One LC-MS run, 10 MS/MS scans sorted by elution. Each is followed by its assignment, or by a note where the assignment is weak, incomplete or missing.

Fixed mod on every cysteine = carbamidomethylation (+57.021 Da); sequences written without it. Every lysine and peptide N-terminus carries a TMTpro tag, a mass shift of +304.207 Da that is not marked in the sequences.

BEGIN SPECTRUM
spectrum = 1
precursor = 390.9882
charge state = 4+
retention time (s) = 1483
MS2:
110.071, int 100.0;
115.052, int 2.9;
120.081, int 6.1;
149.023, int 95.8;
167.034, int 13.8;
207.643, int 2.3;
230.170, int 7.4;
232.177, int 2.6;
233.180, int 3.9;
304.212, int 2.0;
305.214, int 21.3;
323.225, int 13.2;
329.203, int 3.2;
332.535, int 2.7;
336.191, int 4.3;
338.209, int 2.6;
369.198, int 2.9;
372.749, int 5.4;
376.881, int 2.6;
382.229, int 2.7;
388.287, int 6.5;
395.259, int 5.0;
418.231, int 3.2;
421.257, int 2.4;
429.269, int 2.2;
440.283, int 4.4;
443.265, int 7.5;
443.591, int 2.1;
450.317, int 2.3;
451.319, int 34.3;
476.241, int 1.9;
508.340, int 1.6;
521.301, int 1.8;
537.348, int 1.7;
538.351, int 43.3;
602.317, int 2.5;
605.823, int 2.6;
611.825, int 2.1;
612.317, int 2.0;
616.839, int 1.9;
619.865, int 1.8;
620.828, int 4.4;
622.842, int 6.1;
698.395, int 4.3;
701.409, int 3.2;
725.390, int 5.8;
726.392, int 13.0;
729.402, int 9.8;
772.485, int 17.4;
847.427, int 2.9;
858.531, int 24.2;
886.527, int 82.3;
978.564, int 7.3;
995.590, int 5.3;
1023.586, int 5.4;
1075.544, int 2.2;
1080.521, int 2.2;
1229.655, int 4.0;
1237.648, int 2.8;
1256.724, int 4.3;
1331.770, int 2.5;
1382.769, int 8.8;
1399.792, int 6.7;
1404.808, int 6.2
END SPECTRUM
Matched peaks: nothing assigned
Assignment: unidentified

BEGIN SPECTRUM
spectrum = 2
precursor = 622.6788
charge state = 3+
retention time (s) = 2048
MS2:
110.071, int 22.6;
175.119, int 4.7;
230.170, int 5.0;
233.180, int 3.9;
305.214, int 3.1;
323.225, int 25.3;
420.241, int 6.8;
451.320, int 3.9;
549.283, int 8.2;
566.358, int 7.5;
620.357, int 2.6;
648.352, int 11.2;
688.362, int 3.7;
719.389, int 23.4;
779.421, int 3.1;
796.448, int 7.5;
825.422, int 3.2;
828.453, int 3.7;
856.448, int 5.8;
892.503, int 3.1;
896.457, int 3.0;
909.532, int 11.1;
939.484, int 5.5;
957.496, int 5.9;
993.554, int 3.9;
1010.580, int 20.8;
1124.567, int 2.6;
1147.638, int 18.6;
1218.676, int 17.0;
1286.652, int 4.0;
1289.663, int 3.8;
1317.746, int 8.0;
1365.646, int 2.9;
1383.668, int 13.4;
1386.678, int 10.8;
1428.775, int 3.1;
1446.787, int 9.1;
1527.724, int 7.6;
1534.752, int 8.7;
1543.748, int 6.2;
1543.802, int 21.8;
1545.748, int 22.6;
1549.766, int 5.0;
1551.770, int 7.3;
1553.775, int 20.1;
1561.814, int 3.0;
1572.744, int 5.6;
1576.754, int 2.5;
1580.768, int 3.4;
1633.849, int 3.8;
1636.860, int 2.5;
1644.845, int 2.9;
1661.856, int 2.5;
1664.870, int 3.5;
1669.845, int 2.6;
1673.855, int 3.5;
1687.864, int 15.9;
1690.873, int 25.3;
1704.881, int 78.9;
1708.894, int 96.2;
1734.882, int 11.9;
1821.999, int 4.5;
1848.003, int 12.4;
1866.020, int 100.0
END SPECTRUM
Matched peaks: nothing assigned
Assignment: none found

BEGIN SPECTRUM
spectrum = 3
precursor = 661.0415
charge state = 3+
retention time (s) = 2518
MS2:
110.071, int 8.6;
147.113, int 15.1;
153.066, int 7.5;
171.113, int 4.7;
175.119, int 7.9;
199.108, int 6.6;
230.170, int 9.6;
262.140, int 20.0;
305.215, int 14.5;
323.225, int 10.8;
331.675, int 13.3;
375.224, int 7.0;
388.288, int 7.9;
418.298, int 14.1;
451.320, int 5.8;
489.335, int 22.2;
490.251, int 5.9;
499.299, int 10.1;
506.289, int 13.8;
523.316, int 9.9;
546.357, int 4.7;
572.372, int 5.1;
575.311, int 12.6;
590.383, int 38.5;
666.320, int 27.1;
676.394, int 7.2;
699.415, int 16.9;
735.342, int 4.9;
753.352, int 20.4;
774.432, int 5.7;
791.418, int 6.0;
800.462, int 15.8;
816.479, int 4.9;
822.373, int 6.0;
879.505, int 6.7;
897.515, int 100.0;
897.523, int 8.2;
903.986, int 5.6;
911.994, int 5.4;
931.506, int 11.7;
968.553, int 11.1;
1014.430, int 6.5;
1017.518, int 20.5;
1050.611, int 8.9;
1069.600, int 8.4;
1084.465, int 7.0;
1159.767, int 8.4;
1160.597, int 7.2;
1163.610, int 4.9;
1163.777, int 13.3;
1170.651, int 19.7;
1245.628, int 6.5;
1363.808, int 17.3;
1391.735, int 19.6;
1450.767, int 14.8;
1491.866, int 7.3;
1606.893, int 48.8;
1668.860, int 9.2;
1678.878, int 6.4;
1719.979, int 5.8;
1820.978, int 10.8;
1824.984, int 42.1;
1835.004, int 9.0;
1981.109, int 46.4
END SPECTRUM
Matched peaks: nothing assigned
Assignment: unidentified
Seems to contain ions of: GSGCSCTAPTLSGPVAR (3+, m/z 661.33): 175.12 (y1+) | 499.30 (y5+) | 506.29 (b3+) | 666.32 (b4+) | 699.42 (y7+) | 753.35 (b5+) | 800.46 (y8+) | 897.52 (y9+) | 968.55 (y10+) | 1014.43 (b7+) | 1069.60 (y11+)

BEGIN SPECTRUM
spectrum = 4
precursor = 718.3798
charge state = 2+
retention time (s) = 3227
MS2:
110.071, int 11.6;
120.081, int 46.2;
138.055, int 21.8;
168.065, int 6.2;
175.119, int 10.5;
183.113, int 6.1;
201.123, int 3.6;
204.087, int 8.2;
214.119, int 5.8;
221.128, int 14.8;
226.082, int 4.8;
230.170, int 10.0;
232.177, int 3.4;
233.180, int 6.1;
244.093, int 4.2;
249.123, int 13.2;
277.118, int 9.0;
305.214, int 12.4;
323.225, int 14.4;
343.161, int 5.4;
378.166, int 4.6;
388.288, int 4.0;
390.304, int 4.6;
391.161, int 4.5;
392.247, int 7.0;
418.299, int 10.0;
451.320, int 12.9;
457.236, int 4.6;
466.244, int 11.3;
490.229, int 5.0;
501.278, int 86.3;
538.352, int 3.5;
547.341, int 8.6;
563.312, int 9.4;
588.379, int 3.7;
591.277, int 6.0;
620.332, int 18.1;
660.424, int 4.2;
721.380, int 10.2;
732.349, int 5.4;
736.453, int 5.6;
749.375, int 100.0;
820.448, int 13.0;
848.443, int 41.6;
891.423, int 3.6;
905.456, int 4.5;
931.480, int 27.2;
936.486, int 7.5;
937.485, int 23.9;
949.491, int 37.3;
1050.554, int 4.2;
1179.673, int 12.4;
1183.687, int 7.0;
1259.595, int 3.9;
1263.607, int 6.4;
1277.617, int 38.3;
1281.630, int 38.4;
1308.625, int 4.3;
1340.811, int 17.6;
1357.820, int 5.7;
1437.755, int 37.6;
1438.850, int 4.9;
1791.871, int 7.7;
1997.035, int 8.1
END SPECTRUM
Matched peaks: 175.12 (y1+ +R) | 501.28 (y4+ +PTQ) | 418.30 (b1+ +L) | 547.34 (b2+ +E) | 660.42 (b3+ +L) | 820.45 (b4+ +C) | 390.30 (a1+) | 305.21 (cleaved tag)
Assignment: LELCDPTQR
Confidence in the match: 0.70
Next best: none of these - 0.30

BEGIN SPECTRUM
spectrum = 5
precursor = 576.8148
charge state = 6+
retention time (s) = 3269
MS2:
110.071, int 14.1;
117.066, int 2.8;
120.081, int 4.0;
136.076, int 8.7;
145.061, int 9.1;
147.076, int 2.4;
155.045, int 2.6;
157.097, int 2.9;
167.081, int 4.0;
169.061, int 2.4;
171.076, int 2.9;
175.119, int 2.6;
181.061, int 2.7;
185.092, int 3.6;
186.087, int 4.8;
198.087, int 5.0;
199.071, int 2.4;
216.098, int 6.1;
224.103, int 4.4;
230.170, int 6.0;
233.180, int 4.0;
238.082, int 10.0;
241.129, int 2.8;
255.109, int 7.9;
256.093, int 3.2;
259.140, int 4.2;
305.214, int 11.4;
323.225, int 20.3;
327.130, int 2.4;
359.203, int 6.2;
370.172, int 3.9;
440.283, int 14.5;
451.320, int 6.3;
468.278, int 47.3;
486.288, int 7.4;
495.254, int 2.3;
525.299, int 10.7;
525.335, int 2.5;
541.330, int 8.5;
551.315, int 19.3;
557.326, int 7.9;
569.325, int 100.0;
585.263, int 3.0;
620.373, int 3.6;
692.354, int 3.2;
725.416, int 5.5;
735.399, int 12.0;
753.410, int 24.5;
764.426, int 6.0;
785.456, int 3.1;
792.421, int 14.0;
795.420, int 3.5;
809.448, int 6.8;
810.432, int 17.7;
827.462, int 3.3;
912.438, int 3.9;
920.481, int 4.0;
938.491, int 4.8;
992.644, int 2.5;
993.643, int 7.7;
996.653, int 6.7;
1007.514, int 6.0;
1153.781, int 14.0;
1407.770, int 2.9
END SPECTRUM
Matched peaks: nothing assigned
Assignment: no confident match

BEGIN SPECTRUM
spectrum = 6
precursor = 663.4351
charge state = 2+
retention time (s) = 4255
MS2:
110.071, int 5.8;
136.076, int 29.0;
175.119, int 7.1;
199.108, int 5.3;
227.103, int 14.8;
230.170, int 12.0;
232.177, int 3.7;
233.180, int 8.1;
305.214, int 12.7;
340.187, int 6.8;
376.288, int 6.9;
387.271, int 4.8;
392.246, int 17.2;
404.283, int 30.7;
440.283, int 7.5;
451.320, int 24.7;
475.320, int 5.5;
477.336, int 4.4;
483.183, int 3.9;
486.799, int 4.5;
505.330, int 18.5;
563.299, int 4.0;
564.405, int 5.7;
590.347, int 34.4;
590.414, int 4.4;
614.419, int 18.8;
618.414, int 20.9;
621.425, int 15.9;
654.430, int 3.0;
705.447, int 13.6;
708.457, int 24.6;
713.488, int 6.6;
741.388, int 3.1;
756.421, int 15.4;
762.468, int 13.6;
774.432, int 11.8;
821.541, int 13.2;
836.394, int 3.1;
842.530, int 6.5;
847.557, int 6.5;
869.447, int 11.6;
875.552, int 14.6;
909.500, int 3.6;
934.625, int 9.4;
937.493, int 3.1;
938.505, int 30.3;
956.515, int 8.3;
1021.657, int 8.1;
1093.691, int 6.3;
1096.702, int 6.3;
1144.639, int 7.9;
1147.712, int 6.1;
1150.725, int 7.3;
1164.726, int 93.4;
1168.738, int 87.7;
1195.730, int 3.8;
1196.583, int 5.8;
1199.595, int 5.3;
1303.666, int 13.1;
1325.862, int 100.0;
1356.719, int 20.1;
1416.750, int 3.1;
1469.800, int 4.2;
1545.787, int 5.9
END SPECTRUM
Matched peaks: 451.32 (y1+ +K) | 564.41 (y2+ +L) | 621.43 (y3+ +G) | 708.46 (y4+ +S) | 821.54 (y5+ +L) | 934.63 (y6+ +L) | 392.25 (b1+ +S) | 505.33 (b2+ +L) | 618.41 (b3+ +L) | 705.45 (b4+ +S) | 762.47 (b5+ +G) | 875.55 (b6+ +L) | 477.34 (a2+) | 590.41 (a3+) | 847.56 (a6+) | 654.43 (p-H2O++) | 1325.86 (p+) | 305.21 (cleaved tag)
Assignment: SLLSGLK
Confidence in the match: 0.95
Next best: none in contention
Elemental formula: C48[13C]14H110N10[15N]4O16; Error: -1.4 ppm; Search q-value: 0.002

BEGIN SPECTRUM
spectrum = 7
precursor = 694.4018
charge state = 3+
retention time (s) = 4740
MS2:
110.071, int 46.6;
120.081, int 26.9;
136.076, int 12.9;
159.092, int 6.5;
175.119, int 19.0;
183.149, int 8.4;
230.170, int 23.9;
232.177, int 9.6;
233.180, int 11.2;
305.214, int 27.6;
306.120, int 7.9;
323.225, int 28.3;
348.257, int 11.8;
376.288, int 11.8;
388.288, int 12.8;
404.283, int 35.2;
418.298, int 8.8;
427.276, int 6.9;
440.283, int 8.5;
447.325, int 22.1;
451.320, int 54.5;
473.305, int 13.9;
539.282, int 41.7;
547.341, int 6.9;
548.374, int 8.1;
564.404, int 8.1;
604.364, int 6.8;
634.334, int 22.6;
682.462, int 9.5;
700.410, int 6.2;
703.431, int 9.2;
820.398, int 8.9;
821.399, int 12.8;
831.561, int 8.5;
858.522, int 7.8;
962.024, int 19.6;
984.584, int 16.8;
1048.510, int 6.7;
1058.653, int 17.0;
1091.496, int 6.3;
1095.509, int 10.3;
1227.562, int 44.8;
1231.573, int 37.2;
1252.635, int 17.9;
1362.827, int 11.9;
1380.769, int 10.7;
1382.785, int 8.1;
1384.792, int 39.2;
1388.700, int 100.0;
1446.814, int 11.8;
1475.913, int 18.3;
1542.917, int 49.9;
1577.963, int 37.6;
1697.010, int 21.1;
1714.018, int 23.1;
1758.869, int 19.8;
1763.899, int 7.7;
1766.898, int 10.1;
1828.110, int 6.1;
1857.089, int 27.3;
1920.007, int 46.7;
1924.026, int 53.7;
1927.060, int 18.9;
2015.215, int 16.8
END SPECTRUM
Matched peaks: nothing assigned
Assignment: unknown

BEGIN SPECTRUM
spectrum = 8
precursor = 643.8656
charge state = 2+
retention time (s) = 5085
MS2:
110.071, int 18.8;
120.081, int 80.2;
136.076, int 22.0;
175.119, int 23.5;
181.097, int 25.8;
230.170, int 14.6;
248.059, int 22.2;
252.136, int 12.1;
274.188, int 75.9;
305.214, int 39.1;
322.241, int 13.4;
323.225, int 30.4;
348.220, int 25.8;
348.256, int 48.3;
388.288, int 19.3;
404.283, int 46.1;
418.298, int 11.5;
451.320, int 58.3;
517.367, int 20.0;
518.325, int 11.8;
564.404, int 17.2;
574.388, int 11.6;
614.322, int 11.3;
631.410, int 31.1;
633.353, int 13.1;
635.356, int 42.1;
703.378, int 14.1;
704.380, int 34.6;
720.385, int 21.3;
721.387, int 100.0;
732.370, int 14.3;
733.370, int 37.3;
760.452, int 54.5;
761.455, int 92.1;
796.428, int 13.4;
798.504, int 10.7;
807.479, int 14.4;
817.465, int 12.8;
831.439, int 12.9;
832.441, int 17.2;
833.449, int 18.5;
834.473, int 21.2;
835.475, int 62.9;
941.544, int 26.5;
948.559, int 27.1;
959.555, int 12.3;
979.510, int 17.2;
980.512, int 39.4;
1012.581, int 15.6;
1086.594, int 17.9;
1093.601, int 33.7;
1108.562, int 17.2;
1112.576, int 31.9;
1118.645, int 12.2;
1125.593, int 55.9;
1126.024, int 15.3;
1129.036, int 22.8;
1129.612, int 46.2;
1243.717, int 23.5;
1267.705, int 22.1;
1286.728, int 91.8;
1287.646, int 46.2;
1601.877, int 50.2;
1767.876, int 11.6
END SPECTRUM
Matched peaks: nothing assigned
Assignment: no peptide assigned

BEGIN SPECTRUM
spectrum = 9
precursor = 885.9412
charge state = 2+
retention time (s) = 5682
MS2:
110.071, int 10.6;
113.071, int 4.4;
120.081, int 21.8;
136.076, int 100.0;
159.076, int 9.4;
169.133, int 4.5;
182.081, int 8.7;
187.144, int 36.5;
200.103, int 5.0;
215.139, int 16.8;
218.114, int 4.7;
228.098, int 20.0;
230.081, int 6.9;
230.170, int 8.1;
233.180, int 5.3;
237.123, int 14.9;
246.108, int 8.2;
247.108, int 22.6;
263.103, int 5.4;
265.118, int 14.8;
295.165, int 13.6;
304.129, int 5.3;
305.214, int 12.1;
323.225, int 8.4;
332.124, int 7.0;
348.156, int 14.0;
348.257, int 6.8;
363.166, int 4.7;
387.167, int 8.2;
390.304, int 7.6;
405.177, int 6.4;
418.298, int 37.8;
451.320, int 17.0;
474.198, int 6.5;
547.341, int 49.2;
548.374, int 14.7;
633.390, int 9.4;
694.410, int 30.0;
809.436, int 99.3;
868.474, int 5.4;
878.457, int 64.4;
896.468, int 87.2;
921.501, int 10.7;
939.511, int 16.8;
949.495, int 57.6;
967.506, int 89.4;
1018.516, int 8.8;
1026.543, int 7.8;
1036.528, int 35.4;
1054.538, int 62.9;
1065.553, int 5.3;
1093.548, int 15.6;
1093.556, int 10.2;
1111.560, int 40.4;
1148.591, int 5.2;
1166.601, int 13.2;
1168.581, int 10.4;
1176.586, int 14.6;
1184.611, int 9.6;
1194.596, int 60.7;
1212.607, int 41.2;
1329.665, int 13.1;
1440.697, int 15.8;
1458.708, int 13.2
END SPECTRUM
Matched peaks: nothing assigned
Assignment: unassigned

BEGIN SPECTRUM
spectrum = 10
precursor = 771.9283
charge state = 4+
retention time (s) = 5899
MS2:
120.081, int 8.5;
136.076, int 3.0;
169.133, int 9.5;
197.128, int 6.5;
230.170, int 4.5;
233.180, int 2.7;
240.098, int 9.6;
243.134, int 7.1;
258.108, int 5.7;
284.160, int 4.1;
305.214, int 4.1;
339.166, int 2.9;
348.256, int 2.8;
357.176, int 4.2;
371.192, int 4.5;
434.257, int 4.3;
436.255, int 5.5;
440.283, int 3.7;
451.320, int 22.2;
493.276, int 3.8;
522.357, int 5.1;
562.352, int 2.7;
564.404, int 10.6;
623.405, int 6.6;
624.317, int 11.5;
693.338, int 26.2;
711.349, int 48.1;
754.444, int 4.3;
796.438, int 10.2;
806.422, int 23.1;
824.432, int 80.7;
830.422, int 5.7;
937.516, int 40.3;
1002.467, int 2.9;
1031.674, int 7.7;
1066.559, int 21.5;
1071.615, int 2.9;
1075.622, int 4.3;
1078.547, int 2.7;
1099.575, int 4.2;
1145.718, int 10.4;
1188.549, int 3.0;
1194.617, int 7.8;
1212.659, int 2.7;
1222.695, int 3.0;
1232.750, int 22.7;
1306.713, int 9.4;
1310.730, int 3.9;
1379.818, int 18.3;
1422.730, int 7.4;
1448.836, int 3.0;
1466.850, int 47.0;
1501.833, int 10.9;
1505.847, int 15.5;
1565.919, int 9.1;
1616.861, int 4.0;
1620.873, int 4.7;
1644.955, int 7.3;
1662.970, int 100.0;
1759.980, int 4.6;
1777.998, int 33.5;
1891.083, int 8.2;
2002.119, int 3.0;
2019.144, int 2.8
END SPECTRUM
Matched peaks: nothing assigned
Assignment: none found

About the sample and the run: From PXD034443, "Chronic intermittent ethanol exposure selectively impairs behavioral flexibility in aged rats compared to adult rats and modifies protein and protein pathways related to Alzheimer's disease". Organism(s): Rattus norvegicus. Sample conditions: material: hippocampus; time: aged (70 weeks old at start); tmt mix: ethanol gavage and water gavage rats; fraction: 22. The digestion used trypsin. Analysis was carried out on Q Exactive HF.